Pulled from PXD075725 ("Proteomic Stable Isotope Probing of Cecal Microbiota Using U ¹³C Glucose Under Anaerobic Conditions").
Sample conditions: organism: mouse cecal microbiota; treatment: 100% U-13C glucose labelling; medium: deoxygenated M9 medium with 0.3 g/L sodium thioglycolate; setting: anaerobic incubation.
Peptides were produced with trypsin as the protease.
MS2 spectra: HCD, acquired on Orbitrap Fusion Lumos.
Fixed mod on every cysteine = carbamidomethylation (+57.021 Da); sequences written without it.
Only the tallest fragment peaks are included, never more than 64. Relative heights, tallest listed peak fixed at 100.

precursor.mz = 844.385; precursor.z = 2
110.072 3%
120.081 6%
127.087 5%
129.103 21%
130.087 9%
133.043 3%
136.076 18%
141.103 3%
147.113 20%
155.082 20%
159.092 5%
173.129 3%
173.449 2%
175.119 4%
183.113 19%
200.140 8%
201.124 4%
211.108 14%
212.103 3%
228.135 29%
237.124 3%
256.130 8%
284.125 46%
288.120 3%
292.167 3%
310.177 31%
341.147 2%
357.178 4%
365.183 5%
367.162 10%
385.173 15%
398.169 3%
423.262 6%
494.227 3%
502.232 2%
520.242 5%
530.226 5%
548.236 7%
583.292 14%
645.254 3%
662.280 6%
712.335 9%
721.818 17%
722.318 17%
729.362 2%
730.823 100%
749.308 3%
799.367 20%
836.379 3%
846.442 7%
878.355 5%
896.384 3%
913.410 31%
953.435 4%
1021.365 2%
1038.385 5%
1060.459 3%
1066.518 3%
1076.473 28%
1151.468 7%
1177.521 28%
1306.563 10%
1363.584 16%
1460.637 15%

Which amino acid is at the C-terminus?
That is lysine (K).

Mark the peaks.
[(147.113, "y1"), (310.177, "y2"), (423.262, "y3"), (583.292, "y4"), (712.335, "y5"), (799.367, "y6"), (913.410, "y7"), (1076.473, "y8"), (1177.521, "y9"), (1306.563, "y10"), (1363.584, "y11"), (1460.637, "y12"), (730.823, "y12 2+"), (228.135, "b2"), (129.103, "y1-H2O"), (130.087, "y1-NH3"), (292.167, "y2-H2O"), (896.384, "y7-NH3"), (530.226, "y8-NH3 2+"), (721.818, "y12-H2O 2+"), (211.108, "b2-NH3"), (365.183, "b4-NH3"), (494.227, "b5-NH3"), (200.140, "a2"), (127.087, "internal PG-CO"), (155.082, "internal PG"), (212.103, "internal NP"), (284.125, "internal PGE"), (288.120, "internal GET"), (385.173, "internal PGET"), (398.169, "internal NPGE"), (548.236, "internal PGETY"), (662.280, "internal PGETYN"), (133.043, "imm(C(cam))"), (136.076, "imm(Y)"), (722.318, "y12-H2O 2+ isotope")]

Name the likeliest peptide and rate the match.
LNPGETYNSECIYK
Posterior probability: 0.99
Alternative assignments: none

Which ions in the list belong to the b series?
b2.

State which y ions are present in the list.
y1, y2, y3, y4, y5, y6, y7, y8, y9, y10, y11 and y12.

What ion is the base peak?
Peak m/z 730.823 -> y12 2+: the last 12 residues (PGETYNSECIYK), charge 2+.